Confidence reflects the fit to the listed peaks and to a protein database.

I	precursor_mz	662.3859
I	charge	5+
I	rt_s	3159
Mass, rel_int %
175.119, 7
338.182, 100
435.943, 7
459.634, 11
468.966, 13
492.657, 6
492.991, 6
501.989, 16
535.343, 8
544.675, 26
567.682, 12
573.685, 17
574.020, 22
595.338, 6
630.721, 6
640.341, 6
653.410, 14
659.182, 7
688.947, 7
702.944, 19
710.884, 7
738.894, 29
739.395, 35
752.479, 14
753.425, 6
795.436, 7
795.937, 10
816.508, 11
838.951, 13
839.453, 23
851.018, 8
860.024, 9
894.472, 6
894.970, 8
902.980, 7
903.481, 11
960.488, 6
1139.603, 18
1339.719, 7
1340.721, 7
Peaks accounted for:
175.119 → y1 +R
338.182 → y2 +Y
595.338 → y10 2+
738.894 → y13 2+ +GTE
795.436 → y14 2+ +I
838.951 → y15 2+ +S
902.980 → y16 2+ +Q
653.410 → b6 2+
435.943 → b6 3+
702.944 → b7 2+ +V
468.966 → b7 3+
752.479 → b8 2+ +V
501.989 → b8 3+
816.508 → b9 2+ +Q
544.675 → b9 3+
860.024 → b10 2+ +S
573.685 → b10 3+
960.488 → y8-NH3
894.472 → y16-NH3 2+
851.018 → b10-H2O 2+
574.020 → b10 3+ isotope
739.395 → y13 2+ isotope
795.937 → y14 2+ isotope
839.453 → y15 2+ isotope
894.970 → y16-NH3 2+ isotope
903.481 → y16 2+ isotope
Peptide call: (tmtpro)-RDK(tmtpro)PVTVVQSIGTEVIGTLRPDYR (0.90)
Monoisotopic mass: 3306.8909 Da; Error: +0.7 ppm; Intensity explained: 80%; Cleavages seen: 9 of 23; Species: Mus musculus; Measured neutral mass: 3306.893 Da; Residues whose order the peaks leave open: R1-T6, G12-E14, V15-D22

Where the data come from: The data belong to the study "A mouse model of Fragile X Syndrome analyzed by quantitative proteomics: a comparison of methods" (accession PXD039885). The material is from Mus musculus. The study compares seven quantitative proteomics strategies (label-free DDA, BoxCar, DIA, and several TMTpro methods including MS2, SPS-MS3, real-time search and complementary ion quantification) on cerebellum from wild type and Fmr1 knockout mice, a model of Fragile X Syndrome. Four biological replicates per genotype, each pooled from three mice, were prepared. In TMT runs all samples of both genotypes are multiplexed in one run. The sample: material: cerebellum; tmt mix: wild type and Fmr1 knockout. Proteolysis: trypsin. The mass spectrometer used was Orbitrap Eclipse, with HCD as the fragmentation method.